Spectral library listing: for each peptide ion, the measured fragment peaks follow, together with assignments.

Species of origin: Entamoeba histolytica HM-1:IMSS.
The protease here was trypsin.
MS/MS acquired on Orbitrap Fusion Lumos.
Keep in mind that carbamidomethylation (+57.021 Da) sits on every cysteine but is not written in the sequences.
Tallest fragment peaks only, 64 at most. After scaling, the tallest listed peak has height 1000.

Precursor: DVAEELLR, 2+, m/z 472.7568
> 102.055 18 immonium E
> 120.081 37
> 127.086 50
> 129.102 40
> 130.086 21
> 136.076 83
> 142.086 40
> 147.113 34
> 155.082 11
> 157.133 13
> 158.092 15 y1-NH3+
> 169.097 50
> 170.081 11
> 171.113 13 internal VA
> 173.092 57 internal AE-CO
> 175.119 117 y1+
> 183.149 11
> 187.108 1000 a2+
> 199.181 30 internal LL-CO
> 201.087 66 internal AE
> 214.118 11
> 215.103 246 b2+
> 215.139 10 internal EL-CO
> 227.175 15 internal LL
> 230.081 29
> 243.135 16 internal EL
> 244.213 22
> 246.181 10
> 247.108 10
> 251.102 17
> 260.197 20
> 271.176 30 y2-NH3+
> 286.139 35 b3+
> 288.203 46 y2+
> 330.130 40 internal AEE
> 364.165 11
> 384.261 12 y3-NH3+
> 401.287 86 y3+
> 410.174 14
> 443.213 22 internal AEEL
> 477.248 11
> 512.318 18 y4-H2O+
> 530.329 191 y4+
> 635.412 16
> 641.360 30 y5-H2O+
> 659.371 203 y5+
> 694.387 10
> 712.397 14 y6-H2O+
> 713.389 15 y6-NH3+
> 718.391 20
> 730.408 835 y6+
> 744.441 10
> 782.444 10
> 839.461 14
Match probability: 99%